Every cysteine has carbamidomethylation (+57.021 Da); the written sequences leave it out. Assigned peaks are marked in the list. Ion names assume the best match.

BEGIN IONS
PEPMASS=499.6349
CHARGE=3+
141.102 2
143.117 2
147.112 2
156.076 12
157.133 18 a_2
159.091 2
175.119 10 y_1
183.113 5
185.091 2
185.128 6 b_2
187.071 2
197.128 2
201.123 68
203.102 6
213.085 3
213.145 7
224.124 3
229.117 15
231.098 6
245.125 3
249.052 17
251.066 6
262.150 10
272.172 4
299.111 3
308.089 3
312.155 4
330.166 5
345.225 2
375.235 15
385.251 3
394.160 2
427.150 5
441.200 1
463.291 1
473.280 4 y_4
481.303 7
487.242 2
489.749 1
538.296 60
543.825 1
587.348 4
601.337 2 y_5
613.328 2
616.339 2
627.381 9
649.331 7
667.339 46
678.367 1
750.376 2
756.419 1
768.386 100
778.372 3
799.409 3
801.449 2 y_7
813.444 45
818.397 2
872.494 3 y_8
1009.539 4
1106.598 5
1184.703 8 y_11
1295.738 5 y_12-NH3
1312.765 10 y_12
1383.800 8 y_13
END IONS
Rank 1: LAQVAK[Methyl]AVTQALNR, 40%
Precursor neutral mass: 1495.883 Da

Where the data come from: Source organism: Homo sapiens. Recorded for this sample: material: kidney glomeruli (laser-microdissected, FFPE biopsy); clinical group: membranous nephropathy. Protein cleavage by trypsin. Instrument for these spectra: Q Exactive.